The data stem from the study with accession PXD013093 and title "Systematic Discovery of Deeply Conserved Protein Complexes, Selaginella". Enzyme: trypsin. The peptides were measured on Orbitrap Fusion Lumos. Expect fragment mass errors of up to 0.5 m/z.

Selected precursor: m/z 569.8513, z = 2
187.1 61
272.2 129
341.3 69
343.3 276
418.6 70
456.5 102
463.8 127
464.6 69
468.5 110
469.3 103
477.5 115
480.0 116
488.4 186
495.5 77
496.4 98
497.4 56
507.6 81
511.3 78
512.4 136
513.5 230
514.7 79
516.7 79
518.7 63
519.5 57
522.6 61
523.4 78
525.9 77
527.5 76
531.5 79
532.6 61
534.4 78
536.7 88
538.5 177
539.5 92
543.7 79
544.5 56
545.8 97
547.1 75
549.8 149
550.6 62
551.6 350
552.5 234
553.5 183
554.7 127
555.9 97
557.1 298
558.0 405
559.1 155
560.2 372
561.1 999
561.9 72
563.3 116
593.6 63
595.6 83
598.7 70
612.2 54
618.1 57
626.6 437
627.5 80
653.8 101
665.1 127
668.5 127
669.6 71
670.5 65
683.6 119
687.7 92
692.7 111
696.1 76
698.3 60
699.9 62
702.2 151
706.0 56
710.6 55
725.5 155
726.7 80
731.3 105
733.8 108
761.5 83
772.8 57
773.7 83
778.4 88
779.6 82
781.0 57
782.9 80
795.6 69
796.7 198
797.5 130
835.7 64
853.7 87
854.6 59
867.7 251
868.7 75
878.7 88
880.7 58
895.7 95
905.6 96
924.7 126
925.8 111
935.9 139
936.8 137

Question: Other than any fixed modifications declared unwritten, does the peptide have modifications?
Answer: No, none to report.

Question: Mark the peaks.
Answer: y_2 272.2 | y_3 343.3 | y_4 456.5 | y_6 626.6 | y_7 725.5 | y_8 853.7 | y_9 924.7 | b_5 513.5 | b_7 683.6 | b_8 796.7 | b_9 867.7 | b_5-H2O 495.5 | b_5-NH3 496.4 | p-H2O++ 561.1 | b_5 iso1 514.7 | y_6 iso1 627.5 | y_7 iso1 726.7 | b_8 iso1 797.5 | y_8 iso1 854.6 | b_9 iso1 868.7

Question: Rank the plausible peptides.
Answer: TLAQVGLLAPR, probability 99%